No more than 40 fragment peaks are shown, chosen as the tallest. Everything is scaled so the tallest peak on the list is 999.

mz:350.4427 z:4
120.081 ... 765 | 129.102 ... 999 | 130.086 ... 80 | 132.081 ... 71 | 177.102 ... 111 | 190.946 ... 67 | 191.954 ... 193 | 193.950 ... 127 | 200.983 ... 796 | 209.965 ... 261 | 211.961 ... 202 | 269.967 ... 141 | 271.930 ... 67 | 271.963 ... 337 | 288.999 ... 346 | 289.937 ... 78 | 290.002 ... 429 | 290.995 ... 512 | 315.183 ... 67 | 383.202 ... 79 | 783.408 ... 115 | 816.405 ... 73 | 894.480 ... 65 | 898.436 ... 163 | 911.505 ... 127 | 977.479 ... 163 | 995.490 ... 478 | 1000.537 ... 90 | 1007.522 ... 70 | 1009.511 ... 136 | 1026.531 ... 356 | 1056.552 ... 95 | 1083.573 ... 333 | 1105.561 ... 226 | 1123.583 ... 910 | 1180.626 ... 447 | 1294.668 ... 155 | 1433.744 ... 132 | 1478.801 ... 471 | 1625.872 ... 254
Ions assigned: {"y(7)+": 911.505, "b(8)+": 1026.531, "b(9)+ +P": 1123.583, "y(1)-H2O+": 129.102, "y(1)-NH3+": 130.086, "y(7)-NH3+": 894.480, "y(9)-H2O+": 1105.561, "b(8)-NH3+": 1009.511, "int(RPE)": 383.202, "immonium F": 120.081}
First choice: FKPDRPERPEK
Estimated confidence: 90%
Alternatives: nothing close
Modified residues: none
Chemical formula: C62H99N19O18
Error: +0.1 ppm
Share of listed intensity explained: 35%
Cleavages seen: 3 of 10
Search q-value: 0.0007
Precursor neutral mass: 1397.742 Da

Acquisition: Species in the dataset: Spodoptera frugiperda and Trichoplusia ni. Proteins were proteolysed with trypsin. Note that fragments of known charge are reported as if singly charged.